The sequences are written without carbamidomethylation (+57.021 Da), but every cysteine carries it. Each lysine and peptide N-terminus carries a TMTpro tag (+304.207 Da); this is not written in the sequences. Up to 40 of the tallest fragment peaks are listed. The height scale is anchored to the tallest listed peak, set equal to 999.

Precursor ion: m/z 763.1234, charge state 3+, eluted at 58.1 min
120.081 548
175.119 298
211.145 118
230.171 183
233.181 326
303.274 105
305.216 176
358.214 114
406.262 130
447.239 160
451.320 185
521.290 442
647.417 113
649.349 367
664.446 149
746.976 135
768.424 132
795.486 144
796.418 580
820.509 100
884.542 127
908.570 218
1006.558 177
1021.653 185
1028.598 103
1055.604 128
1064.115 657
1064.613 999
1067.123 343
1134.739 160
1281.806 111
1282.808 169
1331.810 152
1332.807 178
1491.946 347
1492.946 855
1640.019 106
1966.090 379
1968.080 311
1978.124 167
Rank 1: TDQFPLFLIIMGKR, 0.99
PTMs: only the fixed ones | Formula: C95[13C]14H177N21[15N]4O25S | Calculated monoisotopic mass: 2286.3419 Da | From protein: FAS-associated factor 1 (FAF1, Q9UNN5) | Location: 445-458 | Order taken from the database: P5-L6, G12-K13
Annotated peaks:
m/z 120.081: F immonium
m/z 175.119: y1
m/z 305.216: cleaved tag
m/z 358.214: internal FPL
m/z 406.262: b1
m/z 521.290: b2
m/z 647.417: y3-17
m/z 649.349: b3
m/z 664.446: y3
m/z 768.424: a4
m/z 795.486: y4
m/z 796.418: b4
m/z 908.570: y5
m/z 1006.558: b6
m/z 1021.653: y6
m/z 1134.739: y7
m/z 1281.806: y8
m/z 1282.808: y8 isotope
m/z 1491.946: y10

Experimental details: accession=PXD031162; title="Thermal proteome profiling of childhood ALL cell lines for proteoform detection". Biological source: Homo sapiens. Experimental condition: material: cells; health: childhood B cell precursor acute lymphoblastic leukemia; extract: soluble protein after heat treatment; fraction: 56. Protein cleavage by trypsin. Acquisition details: instrument Q Exactive HF, fragmentation HCD.